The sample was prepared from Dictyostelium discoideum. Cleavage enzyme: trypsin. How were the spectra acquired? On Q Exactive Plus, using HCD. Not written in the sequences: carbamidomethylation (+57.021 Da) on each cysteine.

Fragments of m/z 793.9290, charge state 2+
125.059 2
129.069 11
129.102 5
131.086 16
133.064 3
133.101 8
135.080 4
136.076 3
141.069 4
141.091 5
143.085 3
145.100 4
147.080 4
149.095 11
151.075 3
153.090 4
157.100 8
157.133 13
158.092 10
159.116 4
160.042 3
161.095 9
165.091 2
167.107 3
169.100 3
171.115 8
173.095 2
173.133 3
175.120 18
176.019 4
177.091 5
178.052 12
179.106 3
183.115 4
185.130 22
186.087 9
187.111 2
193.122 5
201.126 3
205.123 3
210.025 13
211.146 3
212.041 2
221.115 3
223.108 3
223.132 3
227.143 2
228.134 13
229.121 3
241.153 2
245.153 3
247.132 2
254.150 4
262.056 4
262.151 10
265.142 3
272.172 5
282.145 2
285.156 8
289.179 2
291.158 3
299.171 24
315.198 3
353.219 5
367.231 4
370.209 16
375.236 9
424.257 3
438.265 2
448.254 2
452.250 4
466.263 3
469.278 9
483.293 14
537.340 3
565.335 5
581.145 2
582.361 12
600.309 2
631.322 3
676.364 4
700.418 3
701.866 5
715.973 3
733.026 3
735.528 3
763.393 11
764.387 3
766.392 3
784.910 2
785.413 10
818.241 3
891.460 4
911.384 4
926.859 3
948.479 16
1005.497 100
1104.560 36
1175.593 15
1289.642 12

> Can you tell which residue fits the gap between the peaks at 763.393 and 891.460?
Observed 128.067, residue mass 128.059, matched to glutamine (Q).

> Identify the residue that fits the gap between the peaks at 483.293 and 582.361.
The distance between the peaks is 99.068, which fits the residue mass of valine (V), 99.068.

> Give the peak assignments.
157.13 -> a2 | 158.09 -> y1-NH3 | 171.12 -> int(AV) | 175.12 -> y1 | 185.13 -> b2 | 186.09 -> int(NA) | 228.13 -> int(LN) | 262.15 -> y2 | 285.16 -> int(NAV) | 299.17 -> int(ALN) | 370.21 -> int(ALNA) | 375.24 -> y3 | 466.26 -> b5-NH3 | 483.29 -> b5 | 565.34 -> b6-NH3 | 582.36 -> b6 | 676.36 -> y6 | 701.87 -> y14 2+ | 763.39 -> y7 | 784.91 -> p-H2O 2+ | 785.41 -> p-NH3 2+ | 891.46 -> y8 | 948.48 -> y9 | 1005.50 -> y10 | 1104.56 -> y11 | 1175.59 -> y12 | 1289.64 -> y13

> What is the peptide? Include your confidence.
LALNAVGGQSATELSR, probability 0.99